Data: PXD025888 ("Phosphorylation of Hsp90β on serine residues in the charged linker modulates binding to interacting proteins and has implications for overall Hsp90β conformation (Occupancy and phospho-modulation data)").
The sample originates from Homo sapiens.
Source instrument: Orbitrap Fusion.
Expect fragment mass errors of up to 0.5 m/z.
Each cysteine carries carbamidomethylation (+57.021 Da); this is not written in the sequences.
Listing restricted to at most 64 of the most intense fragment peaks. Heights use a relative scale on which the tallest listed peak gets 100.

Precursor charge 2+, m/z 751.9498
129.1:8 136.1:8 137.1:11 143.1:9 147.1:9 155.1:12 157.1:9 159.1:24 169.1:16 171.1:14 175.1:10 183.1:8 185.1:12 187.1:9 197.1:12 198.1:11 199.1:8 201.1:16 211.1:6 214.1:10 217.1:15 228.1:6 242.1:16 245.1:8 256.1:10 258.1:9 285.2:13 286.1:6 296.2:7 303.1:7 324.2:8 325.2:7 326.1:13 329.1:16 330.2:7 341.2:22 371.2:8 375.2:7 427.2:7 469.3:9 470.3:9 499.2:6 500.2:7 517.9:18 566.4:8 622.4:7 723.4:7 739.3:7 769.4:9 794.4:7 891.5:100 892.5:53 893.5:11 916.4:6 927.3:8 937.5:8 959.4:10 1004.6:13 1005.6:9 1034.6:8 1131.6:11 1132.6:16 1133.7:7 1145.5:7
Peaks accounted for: 891.5 = y8 | 892.5 = y8 13C | 341.2 = y3 | 1132.6 = y10 | 242.1 = b3 | 171.1 = b2 | 1004.6 = y9 | 185.1 = y1 | 214.1 = a3 | 143.1 = a2 | 1005.6 = y9 13C | 469.3 = y4 | 371.2 = b4 | 1034.6 = b10 | 324.2 = y3-NH3 | 1133.7 = y10 13C | 622.4 = y11-H2O++ | 499.2 = b5
Putative peptide: AVAEQIPLLVQGVR(+10) (secure, 99%)
Mods: a heavy SILAC label on R14
Elemental formula: C61[13C]6H117N15[15N]4O19
Calculated mass: 1501.8856 Da
Intensity explained: 42%
Bonds covered: 8 of 13
Measured neutral mass: 1501.885 Da